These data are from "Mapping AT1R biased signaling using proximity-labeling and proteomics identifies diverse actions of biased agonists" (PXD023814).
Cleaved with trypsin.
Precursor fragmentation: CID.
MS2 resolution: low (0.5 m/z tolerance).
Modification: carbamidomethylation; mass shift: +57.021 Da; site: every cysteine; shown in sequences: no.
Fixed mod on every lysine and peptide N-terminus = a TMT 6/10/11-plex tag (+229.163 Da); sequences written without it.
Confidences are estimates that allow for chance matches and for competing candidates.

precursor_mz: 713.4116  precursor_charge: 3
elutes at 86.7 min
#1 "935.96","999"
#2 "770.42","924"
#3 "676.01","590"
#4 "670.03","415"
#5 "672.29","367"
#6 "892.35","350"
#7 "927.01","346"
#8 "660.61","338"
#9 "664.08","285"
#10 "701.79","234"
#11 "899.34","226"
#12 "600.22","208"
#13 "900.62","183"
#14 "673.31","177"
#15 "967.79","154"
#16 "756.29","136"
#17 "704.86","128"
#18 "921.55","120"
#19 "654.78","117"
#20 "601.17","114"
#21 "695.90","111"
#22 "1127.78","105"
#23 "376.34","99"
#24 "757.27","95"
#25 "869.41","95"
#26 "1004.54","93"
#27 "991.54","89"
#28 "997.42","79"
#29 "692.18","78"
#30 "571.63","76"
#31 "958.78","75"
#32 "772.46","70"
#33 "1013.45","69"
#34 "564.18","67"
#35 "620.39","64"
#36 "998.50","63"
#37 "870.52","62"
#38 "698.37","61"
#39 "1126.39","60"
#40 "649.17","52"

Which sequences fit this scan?
ISLEVQLEQLRPFSHL (prob. 0.99)

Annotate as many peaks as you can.
376.34 (y9+++); 600.22 (y5); 620.39 (y10++); 670.03 (b15+++); 672.29 (b4); 673.31 (b4 M+1); 756.29 (y6); 770.42 (b11++); 869.41 (y7); 870.52 (y7 M+1); 892.35 (b13++); 899.34 (b6); 935.96 (b14++); 997.42 (y8); 998.50 (y8 M+1); 1004.54 (b15++); 1126.39 (y9)